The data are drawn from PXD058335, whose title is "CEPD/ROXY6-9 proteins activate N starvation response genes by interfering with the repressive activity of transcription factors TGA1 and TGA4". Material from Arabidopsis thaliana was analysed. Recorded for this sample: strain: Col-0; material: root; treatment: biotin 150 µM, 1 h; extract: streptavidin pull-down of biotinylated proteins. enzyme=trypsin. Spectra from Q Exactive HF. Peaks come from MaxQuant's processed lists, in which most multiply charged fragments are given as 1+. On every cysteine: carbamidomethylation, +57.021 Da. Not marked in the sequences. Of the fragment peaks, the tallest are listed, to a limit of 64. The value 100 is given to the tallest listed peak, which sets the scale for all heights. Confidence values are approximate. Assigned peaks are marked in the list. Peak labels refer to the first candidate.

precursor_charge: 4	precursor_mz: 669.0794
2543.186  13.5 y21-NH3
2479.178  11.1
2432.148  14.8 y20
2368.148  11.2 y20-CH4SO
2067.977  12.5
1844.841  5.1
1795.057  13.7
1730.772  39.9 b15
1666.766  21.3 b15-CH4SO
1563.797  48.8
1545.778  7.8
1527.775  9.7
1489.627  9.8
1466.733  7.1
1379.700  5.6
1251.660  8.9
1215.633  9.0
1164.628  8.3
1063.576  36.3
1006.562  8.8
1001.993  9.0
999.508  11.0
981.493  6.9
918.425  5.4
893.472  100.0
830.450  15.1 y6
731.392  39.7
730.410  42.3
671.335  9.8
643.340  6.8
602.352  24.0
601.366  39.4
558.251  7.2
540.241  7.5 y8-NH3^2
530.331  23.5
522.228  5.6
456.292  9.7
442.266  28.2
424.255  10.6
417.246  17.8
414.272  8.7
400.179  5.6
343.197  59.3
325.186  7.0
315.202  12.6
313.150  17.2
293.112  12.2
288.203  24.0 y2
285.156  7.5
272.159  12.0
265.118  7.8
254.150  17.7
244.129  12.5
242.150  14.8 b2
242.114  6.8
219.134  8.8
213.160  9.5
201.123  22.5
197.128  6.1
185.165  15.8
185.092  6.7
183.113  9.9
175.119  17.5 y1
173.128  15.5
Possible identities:
1. LQVEHPVTEM(ox)IVGQDLVEWQIR and a calcium ion in place of two protons (+37.947 Da), position not fixed by the fragments - 40%
2. anything else - 60%
Measured neutral mass: 2672.288 Da